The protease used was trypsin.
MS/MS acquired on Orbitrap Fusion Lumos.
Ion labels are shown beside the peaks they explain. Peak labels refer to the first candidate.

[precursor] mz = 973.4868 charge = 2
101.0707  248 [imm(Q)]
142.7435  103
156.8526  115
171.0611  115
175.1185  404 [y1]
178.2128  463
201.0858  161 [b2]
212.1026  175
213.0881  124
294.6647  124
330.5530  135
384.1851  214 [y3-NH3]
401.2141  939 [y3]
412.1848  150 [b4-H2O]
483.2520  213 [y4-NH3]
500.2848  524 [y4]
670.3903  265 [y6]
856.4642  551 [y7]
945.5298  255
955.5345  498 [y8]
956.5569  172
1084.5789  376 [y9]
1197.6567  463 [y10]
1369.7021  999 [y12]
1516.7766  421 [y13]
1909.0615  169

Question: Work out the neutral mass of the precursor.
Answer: Using (m/z − 1.00728) × 2, the mass is 1944.959 Da.

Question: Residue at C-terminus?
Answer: R, arginine.

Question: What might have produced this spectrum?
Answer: AEQTFGDLEVWAVVPER
Confidence: secure

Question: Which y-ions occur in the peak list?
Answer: y1, y3, y4, y6, y7, y8, y9, y10, y12 and y13.

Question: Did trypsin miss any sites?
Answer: It has none.

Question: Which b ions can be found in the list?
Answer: b2.